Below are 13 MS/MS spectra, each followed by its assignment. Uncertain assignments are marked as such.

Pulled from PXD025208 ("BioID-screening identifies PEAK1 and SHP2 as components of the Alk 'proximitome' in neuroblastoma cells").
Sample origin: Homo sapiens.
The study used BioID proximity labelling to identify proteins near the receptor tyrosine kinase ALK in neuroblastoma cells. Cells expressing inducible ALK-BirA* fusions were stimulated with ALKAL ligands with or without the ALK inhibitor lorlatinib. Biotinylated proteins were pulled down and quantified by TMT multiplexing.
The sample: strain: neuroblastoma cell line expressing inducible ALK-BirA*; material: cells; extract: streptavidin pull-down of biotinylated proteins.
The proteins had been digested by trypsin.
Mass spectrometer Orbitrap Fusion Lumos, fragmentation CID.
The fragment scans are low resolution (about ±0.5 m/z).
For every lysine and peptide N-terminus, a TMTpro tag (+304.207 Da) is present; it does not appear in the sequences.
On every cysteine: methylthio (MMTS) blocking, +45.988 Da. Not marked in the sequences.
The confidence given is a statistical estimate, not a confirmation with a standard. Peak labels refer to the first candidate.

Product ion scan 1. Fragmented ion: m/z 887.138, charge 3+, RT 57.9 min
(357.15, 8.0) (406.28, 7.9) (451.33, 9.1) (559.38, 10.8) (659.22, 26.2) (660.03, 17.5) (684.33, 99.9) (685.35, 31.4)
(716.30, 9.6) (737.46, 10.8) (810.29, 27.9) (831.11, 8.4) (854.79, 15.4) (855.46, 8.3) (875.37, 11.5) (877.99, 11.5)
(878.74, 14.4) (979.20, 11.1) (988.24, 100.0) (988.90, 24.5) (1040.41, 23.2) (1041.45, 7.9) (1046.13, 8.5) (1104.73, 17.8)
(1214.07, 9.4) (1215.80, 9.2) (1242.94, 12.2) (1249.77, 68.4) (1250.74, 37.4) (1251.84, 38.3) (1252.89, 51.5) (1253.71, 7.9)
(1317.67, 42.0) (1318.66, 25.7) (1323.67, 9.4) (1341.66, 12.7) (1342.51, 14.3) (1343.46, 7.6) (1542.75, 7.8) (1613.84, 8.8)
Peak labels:
- 451.33: y1
- 1317.67: y6
- 716.30: y7++
- 810.29: y9++
- 988.24: y13++
- 406.28: b1
- 684.33: b3
- 1040.41: b7
- 1341.66: b10
- 1104.73: b15++
- 979.20: y13-H2O++
- 1323.67: b10-H2O
- 659.22: y13+++ or y6++
- 685.35: b3 isotope
- 1041.45: b7 isotope
- 1318.66: y6 isotope
ID: TYDPSGDSTLPTCSKK selected as M+1
Conf.: fairly confident

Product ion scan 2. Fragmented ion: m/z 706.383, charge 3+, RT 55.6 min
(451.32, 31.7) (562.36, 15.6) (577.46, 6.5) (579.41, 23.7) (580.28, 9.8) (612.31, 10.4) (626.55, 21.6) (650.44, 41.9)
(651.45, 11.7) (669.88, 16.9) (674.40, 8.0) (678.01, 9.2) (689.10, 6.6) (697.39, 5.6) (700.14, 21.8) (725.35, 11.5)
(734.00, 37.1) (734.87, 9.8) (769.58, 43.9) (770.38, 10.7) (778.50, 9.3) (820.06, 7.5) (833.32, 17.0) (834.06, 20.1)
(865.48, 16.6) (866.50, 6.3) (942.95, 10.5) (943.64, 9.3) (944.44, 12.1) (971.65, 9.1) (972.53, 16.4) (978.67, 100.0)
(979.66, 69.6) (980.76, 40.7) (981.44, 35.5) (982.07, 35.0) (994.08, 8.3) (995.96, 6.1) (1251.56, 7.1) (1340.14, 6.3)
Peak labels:
- 451.32: y1
- 579.41: y2
- 650.44: y3
- 778.50: y4
- 865.48: y5
- 1251.56: b9
- 626.55: b9++
- 669.88: b10++
- 734.00: b11++
- 769.58: b12++
- 833.32: b13++
- 562.36: y2-NH3
- 725.35: b11-NH3++ or b11-H2O++
- 700.14: p-H2O+++
- 580.28: y2 isotope
- 651.45: y3 isotope
- 866.50: y5 isotope
ID: MRPGVACSVSQAQK selected as M+1
Conf.: fairly confident

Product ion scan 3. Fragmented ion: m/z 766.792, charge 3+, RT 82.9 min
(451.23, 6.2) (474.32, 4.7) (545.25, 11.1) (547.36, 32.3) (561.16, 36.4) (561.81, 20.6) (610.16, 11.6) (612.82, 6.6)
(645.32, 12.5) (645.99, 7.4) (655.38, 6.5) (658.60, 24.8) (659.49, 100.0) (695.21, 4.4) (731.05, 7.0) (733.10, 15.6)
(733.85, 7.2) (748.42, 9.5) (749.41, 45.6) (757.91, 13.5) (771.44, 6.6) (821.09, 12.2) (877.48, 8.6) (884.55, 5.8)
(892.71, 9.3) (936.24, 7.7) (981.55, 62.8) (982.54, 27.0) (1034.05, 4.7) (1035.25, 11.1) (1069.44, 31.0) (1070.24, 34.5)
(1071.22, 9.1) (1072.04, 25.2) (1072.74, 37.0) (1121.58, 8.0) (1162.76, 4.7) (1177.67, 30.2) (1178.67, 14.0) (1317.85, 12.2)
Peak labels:
- 474.32: y6
- 545.25: y7
- 771.44: y9
- 884.55: y10
- 981.55: y11
- 1177.67: y13
- 1121.58: b5
- 561.16: b5++
- 610.16: b6++
- 1317.85: b7
- 659.49: b7++
- 821.09: b10++
- 877.48: b11++
- 1034.05: b16++
- 982.54: y11 isotope
- 1178.67: y13 isotope
ID: MKD[Dehydrated]GVPVPLIIAAGGGGR
Conf.: fairly confident

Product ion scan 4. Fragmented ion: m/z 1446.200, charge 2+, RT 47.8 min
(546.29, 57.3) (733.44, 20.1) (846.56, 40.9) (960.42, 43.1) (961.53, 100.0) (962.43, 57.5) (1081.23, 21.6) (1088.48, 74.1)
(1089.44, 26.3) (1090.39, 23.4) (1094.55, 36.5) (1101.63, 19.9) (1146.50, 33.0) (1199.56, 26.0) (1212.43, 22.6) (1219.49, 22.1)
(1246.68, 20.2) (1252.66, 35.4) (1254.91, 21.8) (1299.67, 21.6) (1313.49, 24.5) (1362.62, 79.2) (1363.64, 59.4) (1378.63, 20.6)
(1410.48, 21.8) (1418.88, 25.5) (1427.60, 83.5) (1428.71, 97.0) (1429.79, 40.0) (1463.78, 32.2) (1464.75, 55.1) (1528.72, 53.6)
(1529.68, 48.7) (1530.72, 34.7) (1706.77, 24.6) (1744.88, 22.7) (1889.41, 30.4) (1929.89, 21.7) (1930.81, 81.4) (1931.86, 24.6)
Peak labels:
- 546.29: y6
- 1088.48: y12
- 1427.60: y15
- 1528.72: y16
- 1744.88: y18
- 1930.81: y20
- 733.44: b4
- 846.56: b5
- 960.42: b6
- 1146.50: b8
- 1362.62: b10
- 1463.78: b11
- 1199.56: y13-H2O
- 1313.49: y14-NH3
- 1219.49: a9
- 1089.44: y12 isotope
- 1363.64: b10 isotope
- 1529.68: y16 isotope
- 1931.86: y20 isotope
ID: NEGQLNGETN[Deamidated]TPIEGNQAGDAAASAR selected as M+1
Conf.: leaning
Not ruled out: NEGQLN[Deamidated]GETNTPIEGNQAGDAAASAR selected as M+1, doubtful

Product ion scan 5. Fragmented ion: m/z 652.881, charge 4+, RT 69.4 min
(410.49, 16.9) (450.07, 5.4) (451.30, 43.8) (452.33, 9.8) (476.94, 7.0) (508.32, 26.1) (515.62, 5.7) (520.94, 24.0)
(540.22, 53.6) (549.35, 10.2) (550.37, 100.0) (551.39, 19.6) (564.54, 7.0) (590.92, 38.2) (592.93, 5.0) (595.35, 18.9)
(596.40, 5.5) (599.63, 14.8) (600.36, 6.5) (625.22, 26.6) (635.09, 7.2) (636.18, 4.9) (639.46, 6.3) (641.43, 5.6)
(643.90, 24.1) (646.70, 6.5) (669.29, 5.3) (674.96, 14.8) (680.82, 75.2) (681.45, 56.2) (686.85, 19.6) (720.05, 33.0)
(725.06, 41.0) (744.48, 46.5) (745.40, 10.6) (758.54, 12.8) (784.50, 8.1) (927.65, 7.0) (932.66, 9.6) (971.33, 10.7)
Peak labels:
- 451.30: y1
- 550.37: y2
- 784.50: y14++
- 932.66: y17++
- 744.48: b4
- 520.94: b7++
- 549.35: b8++
- 720.05: b12-H2O++
- 927.65: b17-H2O++
- 452.33: y1 isotope
- 551.39: y2 isotope
- 745.40: b4 isotope
ID: VVLQPQAGSSQGASSGLSVVK selected as M+1
Conf.: fairly confident

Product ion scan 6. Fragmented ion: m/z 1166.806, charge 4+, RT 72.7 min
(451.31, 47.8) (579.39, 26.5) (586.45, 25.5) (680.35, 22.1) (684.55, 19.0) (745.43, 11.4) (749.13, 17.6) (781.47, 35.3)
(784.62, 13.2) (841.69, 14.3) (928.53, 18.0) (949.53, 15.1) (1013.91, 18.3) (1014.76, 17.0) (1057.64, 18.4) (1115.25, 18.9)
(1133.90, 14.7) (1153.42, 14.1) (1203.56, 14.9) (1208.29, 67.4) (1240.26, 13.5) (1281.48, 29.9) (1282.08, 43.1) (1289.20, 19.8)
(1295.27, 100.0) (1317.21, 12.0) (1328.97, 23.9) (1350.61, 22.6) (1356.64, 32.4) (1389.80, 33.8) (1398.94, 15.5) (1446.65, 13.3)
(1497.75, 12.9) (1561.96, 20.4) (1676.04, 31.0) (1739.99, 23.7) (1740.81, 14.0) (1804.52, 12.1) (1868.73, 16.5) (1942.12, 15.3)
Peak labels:
- 451.31: y1
- 579.39: y2
- 680.35: y3
- 781.47: y4
- 928.53: y5
- 586.45: b7++
- 684.55: b9++
- 749.13: b10++
- 784.62: b11++
- 841.69: b12++
- 949.53: b14++
- 1013.91: b15++
- 1057.64: b16++
- 1115.25: b17++
- 1208.29: b19++
- 1282.08: b20++
- 1389.80: b22++
- 1446.65: b23++
- 1561.96: b25++
- 1676.04: b27++
- 1739.99: b28++
- 1804.52: b29++
- 1868.73: b30++
- 1942.12: b31++
- 1350.61: b9-NH3
ID: EREPEPEPVEANSEESDSVFSENTEDLQEQFTTQK selected as M+1
Conf.: fairly confident

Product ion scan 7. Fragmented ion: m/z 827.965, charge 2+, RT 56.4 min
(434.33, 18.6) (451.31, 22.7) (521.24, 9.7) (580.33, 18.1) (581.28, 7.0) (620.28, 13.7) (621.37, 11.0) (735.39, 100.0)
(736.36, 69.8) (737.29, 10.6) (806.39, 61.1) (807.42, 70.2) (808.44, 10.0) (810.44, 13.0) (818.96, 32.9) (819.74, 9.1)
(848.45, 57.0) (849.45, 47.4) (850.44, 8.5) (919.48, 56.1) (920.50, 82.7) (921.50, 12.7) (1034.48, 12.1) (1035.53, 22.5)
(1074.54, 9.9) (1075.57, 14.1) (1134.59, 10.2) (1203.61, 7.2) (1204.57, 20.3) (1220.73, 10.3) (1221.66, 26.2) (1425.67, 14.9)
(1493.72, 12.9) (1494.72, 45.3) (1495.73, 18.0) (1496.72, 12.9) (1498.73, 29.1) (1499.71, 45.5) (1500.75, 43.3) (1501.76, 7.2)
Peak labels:
- 451.31: y1
- 580.33: y2
- 806.39: y4
- 919.48: y5
- 1034.48: y6
- 1220.73: y8
- 434.33: b1
- 521.24: b2
- 620.28: b3
- 735.39: b4
- 848.45: b5
- 1074.54: b7
- 581.28: y2 isotope
ID: ESVDLPEEK selected as M+1
Conf.: confident

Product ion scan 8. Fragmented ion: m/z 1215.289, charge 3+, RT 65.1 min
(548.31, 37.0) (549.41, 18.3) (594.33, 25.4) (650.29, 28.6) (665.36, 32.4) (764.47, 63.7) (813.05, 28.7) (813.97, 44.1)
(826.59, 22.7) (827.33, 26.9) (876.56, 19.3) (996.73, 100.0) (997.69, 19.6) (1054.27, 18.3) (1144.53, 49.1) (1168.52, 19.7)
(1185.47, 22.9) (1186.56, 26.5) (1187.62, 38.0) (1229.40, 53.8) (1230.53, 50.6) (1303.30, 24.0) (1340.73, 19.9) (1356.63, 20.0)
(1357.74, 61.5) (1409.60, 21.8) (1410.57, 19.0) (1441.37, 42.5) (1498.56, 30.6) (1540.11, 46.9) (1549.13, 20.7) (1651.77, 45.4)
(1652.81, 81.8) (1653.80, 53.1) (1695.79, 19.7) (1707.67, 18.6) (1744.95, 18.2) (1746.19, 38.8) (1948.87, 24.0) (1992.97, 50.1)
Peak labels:
- 650.29: y5
- 876.56: y7
- 1356.63: y13
- 1651.77: y16
- 826.59: y16++
- 1229.40: y24++
- 594.33: b3
- 665.36: b4
- 764.47: b5
- 1186.56: b9
- 813.05: b13++
- 1695.79: b14
- 996.73: b17++
- 1144.53: b20++
- 1340.73: b25++
- 1185.47: y11-NH3
- 1168.52: b9-H2O
- 1652.81: b31-H2O++ or b31-NH3++
ID: AFAAVPTSHPPEDAPAQPPTPGPAASPEQLSFR selected as M+1
Conf.: leaning
Not ruled out: AFAAVPTSHPPEDAPAQ[Deamidated]PPTPGPAASPEQLSFR, doubtful
The extra dalton could be deamidation or an isotope peak.

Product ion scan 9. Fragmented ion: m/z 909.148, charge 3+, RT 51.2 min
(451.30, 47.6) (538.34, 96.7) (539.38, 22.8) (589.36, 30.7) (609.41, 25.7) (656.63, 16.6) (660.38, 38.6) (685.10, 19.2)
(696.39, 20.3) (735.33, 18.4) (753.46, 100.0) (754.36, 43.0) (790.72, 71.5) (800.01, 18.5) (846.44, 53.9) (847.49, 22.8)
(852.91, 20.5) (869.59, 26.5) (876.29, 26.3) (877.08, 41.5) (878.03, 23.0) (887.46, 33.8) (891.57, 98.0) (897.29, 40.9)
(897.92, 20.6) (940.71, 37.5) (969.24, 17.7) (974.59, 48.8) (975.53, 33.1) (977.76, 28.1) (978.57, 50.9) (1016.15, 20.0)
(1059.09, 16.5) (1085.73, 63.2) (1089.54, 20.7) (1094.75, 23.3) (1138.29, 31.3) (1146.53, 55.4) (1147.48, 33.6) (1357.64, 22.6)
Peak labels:
- 451.30: y1
- 538.34: y2
- 609.41: y3
- 696.39: y4
- 753.46: y5
- 656.63: y11++
- 685.10: y12++
- 790.72: y15++
- 876.29: y17++
- 940.71: y18++
- 589.36: b3
- 660.38: b4
- 846.44: b6
- 974.59: b7
- 1089.54: b8
- 1146.53: b9
- 1357.64: b12
- 800.01: b15++
- 1059.09: b21++
- 1094.75: b22++
- 1138.29: b23++
- 735.33: y5-H2O
- 1085.73: b22-H2O++
- 539.38: y2 isotope
- 754.36: y5 isotope
- 847.49: b6 isotope
- 975.53: b7 isotope
- 1147.48: b9 isotope
ID: NAVASVQN[Deamidated]GPGGGPSSSSIGSASK
Conf.: fairly confident

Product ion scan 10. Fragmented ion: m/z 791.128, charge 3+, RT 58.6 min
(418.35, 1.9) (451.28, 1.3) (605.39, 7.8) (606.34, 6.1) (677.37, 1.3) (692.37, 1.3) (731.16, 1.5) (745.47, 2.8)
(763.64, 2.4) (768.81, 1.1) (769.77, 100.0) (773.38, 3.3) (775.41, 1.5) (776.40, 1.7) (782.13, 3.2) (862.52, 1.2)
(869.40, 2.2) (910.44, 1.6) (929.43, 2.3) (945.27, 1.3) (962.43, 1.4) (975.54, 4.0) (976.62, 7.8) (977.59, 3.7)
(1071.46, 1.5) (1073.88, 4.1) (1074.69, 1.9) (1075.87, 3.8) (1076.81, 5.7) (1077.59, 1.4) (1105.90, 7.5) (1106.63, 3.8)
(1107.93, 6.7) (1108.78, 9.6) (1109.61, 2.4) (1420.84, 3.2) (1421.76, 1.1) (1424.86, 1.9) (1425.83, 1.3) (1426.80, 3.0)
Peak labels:
- 975.54: b7-H2O
- 976.62: b7-NH3
- 977.59: b7-NH3 isotope
ID: LQAAM[Oxidation]ASVIVRPSSSTK selected as M+1
Conf.: tentative

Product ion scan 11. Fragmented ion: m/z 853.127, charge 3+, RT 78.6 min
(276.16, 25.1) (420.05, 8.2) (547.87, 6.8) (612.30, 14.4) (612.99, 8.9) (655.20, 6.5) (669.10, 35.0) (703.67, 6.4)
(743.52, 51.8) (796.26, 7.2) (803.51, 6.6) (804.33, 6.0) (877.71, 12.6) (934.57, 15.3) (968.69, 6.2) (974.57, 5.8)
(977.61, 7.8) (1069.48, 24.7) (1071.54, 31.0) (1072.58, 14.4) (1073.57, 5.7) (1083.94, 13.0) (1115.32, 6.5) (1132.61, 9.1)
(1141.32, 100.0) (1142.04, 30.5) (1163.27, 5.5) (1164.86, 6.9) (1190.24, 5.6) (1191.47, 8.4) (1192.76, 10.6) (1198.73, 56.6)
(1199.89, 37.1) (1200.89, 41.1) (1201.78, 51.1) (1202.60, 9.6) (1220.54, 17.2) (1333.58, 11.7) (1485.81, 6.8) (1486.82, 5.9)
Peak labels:
- 276.16: y2
- 803.51: y7
- 974.57: y9
- 1071.54: y10
- 1220.54: y11
- 1333.58: y12
- 796.26: y14++
- 1069.48: y16++
- 547.87: b4++
- 612.30: b5++
- 669.10: b6++
- 1485.81: b7
- 743.52: b7++
- 877.71: b10++
- 977.61: b12++
- 1083.94: b14++
- 1141.32: b15++
- 1191.47: b16++
- 968.69: b12-H2O++
- 1072.58: y10 isotope
- 1486.82: b7 isotope
ID: DLKEELCPGNLSLVDTR selected as M+1
Conf.: confident

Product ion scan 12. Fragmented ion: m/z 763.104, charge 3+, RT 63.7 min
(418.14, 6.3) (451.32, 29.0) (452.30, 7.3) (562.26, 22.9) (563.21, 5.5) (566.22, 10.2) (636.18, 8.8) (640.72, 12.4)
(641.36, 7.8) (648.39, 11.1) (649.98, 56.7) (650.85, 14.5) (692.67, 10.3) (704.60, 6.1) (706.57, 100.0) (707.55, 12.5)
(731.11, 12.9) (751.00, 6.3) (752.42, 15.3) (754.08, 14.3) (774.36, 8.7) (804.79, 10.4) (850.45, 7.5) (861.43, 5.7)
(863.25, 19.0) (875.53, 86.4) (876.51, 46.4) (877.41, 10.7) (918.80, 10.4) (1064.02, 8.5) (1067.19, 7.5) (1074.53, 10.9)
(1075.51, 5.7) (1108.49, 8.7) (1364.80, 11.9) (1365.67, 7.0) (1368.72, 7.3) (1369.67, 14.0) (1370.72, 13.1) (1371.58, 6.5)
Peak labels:
- 451.32: y1
- 566.22: y2
- 875.53: y5
- 863.25: y13++
- 562.26: b3
- 1074.53: b8
- 649.98: b10++
- 706.57: b11++
- 804.79: b13++
- 861.43: b14++
- 918.80: b15++
- 640.72: b10-H2O++
- 452.30: y1 isotope
- 563.21: b3 isotope
- 876.51: y5 isotope
- 1075.51: b8 isotope
ID: AADPSSLQSHIPVLDK selected as M+1
Conf.: confident

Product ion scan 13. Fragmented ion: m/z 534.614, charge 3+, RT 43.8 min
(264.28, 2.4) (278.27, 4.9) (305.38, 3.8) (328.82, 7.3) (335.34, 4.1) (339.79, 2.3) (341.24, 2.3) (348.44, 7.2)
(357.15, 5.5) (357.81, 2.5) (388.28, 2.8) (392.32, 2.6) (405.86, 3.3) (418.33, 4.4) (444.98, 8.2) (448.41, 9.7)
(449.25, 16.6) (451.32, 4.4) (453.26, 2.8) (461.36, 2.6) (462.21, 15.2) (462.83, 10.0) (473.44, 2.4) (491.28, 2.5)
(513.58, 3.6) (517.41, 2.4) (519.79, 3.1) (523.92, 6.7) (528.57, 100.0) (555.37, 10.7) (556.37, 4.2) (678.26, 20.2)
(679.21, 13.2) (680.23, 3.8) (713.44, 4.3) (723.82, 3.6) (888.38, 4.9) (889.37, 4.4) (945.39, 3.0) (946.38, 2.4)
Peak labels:
- 678.26: y5
- 339.79: y5++
- 888.38: y7
- 444.98: y7++
- 945.39: y8
- 473.44: y8++
- 523.92: y9++
- 418.33: b1
- 555.37: b2
- 278.27: b2++
- 328.82: b3++
- 713.44: b4
- 405.86: b5++
- 462.21: b6++
- 528.57: p-H2O+++
- 556.37: b2 isotope
ID: LHTGPLPEQCR selected as M+1
Conf.: confident